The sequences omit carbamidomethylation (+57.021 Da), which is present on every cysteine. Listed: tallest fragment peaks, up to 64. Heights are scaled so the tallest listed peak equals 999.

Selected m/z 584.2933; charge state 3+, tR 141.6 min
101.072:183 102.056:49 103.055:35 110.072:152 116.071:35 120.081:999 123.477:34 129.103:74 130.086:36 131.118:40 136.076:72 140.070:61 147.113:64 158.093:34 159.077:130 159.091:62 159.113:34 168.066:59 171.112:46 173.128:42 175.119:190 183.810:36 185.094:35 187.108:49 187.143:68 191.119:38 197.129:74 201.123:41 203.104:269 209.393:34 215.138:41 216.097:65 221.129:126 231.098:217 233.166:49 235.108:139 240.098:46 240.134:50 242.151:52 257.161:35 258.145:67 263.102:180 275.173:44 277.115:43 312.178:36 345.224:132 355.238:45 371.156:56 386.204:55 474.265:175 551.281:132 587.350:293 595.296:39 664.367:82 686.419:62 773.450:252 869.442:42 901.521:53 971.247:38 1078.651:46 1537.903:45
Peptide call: TESAVSQM[+15.9949]QSVIELGR (99%)
Calculated mass: 1749.8567 Da
Intensity explained: 36%
Backbone bonds with an ion: 7 of 15
Order not fixed by the main ion series: T1-E2, S3-Q9, L14-G15
Labelled peaks: y1 +R (175.119); y3 +LG (345.224); y4 +E (474.265); y5 +I (587.350); y6 +V (686.419); y7 +S (773.450); b2 +TE (231.098); y1-NH3 (158.093); b4-H2O (371.156); a2 (203.104); int(SAV-H2O) (240.134); int(SAV) (258.145); int(AVSQ) (386.204); Imm-Q (101.072); Imm-E (102.056)

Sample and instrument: The sample was obtained from Homo sapiens. Cell fractionation into secreted, cytoplasmic and nuclear proteins; bottom-up digestion; data-dependent LC-MS/MS on a Q Exactive Orbitrap; MaxQuant identification and label-free quantification. Proteolytic enzyme: trypsin. Fragmentation = HCD.